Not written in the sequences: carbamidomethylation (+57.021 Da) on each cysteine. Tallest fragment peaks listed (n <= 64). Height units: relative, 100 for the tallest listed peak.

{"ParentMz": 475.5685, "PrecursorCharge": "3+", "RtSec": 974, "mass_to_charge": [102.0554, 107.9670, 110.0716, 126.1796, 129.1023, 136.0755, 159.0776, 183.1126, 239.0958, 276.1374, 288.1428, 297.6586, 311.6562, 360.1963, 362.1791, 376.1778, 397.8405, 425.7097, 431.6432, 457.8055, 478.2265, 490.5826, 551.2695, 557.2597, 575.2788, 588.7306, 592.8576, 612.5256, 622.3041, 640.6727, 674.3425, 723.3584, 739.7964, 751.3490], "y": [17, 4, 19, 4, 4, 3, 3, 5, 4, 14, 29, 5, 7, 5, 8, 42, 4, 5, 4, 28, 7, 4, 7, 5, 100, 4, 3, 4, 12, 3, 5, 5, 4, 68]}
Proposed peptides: not identified
Measured neutral mass: 1423.684 Da

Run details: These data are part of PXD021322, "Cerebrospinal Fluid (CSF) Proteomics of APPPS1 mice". The sample analysed here came from Mus musculus. The sample: material: cerebrospinal fluid; time: adult. The enzyme used for digestion was trypsin. These are HCD spectra acquired on Q Exactive.